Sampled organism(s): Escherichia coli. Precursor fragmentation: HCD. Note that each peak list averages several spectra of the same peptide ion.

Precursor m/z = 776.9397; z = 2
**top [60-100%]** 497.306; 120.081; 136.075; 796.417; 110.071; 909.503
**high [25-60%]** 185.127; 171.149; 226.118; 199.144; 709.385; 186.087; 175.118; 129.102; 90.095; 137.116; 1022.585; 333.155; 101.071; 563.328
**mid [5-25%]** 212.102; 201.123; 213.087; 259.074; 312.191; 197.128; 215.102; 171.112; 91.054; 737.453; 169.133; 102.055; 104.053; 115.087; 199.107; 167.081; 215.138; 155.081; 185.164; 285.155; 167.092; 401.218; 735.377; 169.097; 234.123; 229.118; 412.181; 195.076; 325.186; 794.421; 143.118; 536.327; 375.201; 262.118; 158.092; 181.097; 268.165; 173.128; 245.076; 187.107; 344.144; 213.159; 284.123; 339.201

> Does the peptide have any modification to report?
Yes. What should be reported: a heavy SILAC label on R14.

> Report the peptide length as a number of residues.
It contains 14 residues.

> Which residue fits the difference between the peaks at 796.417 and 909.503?
Gap 113.086: leucine or isoleucine (L/I), residue mass 113.084.

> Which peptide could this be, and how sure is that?
- VVANFLLSPDAQLR(+10.01): 0.99

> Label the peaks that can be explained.
y1 (185.127) | y4 (497.306) | y6 (709.385) | y7 (796.417) | y8 (909.503) | y9 (1022.585) | b2 (199.144) | a2 (171.149) | int. PDA (284.123) | int. VAN (285.155) | int. ANF (333.155) | int. NFL (375.201) | int. PDAQ (412.181) | immonium Q (101.071) | immonium F (120.081)